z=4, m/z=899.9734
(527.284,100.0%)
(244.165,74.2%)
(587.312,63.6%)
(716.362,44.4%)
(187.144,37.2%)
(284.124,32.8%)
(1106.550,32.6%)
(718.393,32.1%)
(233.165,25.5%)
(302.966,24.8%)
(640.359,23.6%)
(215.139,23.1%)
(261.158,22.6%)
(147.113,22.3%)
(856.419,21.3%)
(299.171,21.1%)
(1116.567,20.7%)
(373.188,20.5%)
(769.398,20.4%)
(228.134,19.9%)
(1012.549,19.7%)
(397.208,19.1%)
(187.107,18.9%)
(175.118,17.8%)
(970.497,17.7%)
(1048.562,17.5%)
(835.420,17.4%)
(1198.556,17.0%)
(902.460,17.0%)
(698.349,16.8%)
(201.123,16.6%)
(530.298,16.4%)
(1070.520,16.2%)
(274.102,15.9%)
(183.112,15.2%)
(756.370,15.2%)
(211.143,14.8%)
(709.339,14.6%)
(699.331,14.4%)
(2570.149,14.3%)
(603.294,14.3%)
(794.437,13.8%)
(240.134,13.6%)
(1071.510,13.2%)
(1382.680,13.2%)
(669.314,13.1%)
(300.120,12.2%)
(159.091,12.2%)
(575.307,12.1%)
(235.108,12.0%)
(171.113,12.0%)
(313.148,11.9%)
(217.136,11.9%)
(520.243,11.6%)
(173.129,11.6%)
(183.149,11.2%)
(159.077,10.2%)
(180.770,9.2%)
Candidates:
  MLQMVLQGSVGTTVNQGPLEVAQVFLSEIPADPK, 0.60
Ions assigned:
mz,ion
147.113,y(1)
244.165,y(2)
527.284,y(5)
640.359,y(6)
769.398,y(7)
856.419,y(8)
1116.567,y(10)
373.188,b(3)
603.294,b(5)
970.497,b(9)-H2O
1070.520,b(10)-NH3
217.136,a(2)
284.124,PAD internal
299.171,LQG internal
397.208,GPLE internal

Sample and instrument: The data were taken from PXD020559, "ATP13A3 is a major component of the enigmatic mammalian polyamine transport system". Sample source (organism): Cricetulus griseus. Sample conditions: strain: CHO cells; material: cells; extract: membrane fraction. Protein digestion was performed with trypsin. The experiment used Q Exactive HF as its mass spectrometer. Fragments with a clear isotope pattern were recalculated as singly charged ions.